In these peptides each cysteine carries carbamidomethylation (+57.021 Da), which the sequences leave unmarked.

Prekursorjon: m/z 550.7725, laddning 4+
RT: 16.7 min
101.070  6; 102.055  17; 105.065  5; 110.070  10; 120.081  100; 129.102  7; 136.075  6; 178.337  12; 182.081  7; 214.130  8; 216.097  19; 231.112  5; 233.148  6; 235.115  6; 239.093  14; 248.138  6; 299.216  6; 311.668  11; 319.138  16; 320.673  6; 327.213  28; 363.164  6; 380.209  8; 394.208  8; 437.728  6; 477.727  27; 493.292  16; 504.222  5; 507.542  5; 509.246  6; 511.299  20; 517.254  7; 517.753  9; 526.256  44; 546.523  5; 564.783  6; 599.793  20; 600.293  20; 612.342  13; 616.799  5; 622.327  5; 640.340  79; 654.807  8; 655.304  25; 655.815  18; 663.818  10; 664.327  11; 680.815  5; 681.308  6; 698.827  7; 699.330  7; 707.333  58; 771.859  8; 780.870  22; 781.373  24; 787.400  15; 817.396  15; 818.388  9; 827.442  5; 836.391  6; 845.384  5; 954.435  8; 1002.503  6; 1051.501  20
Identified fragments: y1 +Y at 182.081 | y2 +H at 319.138 | y4 +GQ at 504.222 | y7 +GQK at 817.396 | y8^2+ +H at 477.727 | y9 +P at 1051.501 | y9^2+ at 526.256 | y10^2+ +F at 599.793 | y11^2+ +Q at 663.818 | y12^2+ +S at 707.333 | y13^2+ +F at 780.870 | y14^2+ +E at 845.384 | b2 +GR at 214.130 | b3 +L at 327.213 | b5 +PS at 511.299 | b6 +E at 640.340 | b6^2+ at 320.673 | b7 +F at 787.400 | b7^2+ at 394.208 | b8^2+ +S at 437.728 | b9 +Q at 1002.503 | y9-NH3^2+ at 517.753 | y11-NH3^2+ at 655.304 | y12-NH3^2+ at 698.827 | y13-H2O^2+ at 771.859 | y14-H2O^2+ at 836.391 | b5-H2O at 493.292 | b6-H2O at 622.327 | b6-H2O^2+ at 311.668 | a3 at 299.216 | a6 at 612.342 | p-NH3^4+ at 546.523 | int. SQ at 216.097 | int. FSQ at 363.164 | immonium Q at 101.070 | immonium E at 102.055 | immonium H at 110.070 | immonium F at 120.081 | immonium Y at 136.075 | y10^2+ isotope at 600.293 | y12-NH3^2+ isotope at 699.330 | y13^2+ isotope at 781.373
First choice: GRLPSEFSQFPHGQKGQHY - 0.99
Molecular formula: C99H142N30O28
Monoisotopic mass: 2199.0610 Da
Intensity explained: 82%
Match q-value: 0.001
Taxon: Homo sapiens
Precursor neutral mass: 2199.061 Da
Peptide ends: one end was not made by the enzyme
Stretches of unproven order: G1-R2, P4-S5, G13-K15, G16-Q17

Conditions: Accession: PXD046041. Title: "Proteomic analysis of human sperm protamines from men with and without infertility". The specimen is from Homo sapiens. Experimental condition: material: sperm; extract: acid-extracted protamines, gel bands of protamine 1 and 2. The proteins had been digested by chymotrypsin. Instrument of acquisition: Orbitrap Fusion Lumos.